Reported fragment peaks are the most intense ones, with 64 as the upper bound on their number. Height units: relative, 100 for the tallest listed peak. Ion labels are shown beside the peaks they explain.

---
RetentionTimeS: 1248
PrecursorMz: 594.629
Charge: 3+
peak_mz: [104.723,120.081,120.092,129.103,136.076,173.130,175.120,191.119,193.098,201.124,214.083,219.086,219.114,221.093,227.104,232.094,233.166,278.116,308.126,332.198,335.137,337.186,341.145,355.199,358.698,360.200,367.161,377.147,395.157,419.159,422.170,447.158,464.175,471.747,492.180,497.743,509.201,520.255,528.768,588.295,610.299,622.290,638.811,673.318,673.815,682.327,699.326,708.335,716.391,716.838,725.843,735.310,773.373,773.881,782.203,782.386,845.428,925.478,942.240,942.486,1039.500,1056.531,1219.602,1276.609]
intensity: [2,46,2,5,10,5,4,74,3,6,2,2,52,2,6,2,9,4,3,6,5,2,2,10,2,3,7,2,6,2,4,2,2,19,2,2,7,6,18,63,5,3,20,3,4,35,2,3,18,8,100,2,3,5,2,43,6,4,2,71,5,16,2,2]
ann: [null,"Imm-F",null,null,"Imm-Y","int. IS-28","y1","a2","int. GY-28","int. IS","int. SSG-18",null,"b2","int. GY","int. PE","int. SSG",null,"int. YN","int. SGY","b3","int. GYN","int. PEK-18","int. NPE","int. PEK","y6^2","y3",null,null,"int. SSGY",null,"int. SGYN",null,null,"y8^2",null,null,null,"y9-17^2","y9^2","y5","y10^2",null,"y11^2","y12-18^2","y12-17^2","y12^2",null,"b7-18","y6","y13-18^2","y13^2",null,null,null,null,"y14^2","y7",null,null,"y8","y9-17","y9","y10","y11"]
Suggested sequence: AFISSGYNPEKPMANR (confident, 99%)
Modifications: none; Cleavages seen: 12 of 15; From protein: Sulfite reductase, dissimilatory-type subunit beta (dsvB, P45575); Protein positions: 2-17; Species: Nitratidesulfovibrio vulgaris; Neutral mass: 1780.865 Da; Order taken from the database: A1-F2, P12-M13, A14-N15

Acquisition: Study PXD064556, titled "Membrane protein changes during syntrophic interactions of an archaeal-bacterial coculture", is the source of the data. Species listed for the study: Nitratidesulfovibrio vulgaris str. Hildenborough and Methanococcus maripaludis S2. The sample: material: whole cells; medium: CCMA medium, anaerobic, 37 °C; time: stationary phase. Protease for the digest: trypsin. Mass spectrometer: Orbitrap Exploris 480. Fragmentation method: HCD.